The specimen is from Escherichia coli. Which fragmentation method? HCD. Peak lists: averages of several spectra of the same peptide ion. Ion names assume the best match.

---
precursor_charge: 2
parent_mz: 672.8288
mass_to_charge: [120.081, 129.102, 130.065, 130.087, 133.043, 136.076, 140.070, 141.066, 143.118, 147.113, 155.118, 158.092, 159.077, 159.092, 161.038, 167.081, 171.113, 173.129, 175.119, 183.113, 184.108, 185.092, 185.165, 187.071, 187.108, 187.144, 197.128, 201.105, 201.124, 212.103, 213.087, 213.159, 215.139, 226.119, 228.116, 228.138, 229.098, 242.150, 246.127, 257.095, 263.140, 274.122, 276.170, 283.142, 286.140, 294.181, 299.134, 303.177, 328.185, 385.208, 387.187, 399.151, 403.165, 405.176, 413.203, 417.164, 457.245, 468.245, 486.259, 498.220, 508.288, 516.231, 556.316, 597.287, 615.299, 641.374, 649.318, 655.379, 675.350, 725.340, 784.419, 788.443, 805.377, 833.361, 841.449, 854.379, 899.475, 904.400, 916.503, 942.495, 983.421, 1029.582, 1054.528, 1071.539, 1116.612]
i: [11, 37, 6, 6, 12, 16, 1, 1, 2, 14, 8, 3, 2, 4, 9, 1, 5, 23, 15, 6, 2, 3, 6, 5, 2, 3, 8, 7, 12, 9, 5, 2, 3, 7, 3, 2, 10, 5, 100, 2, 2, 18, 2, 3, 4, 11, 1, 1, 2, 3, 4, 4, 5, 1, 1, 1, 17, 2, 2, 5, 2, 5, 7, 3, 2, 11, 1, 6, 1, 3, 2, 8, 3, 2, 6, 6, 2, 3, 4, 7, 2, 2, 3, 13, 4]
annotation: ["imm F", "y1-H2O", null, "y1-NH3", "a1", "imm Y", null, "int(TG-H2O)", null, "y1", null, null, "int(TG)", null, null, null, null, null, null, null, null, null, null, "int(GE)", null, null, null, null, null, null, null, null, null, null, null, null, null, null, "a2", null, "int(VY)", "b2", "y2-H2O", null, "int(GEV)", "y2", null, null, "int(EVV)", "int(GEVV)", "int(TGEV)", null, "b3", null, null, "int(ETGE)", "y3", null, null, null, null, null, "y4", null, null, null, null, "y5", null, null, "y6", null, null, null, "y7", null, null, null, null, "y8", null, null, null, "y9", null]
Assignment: C[+57.0215]IETGEVVYFK [secure, 99%]
Mods: carbamidomethylation on C1 | Intensity explained: 54% | Organism: Escherichia coli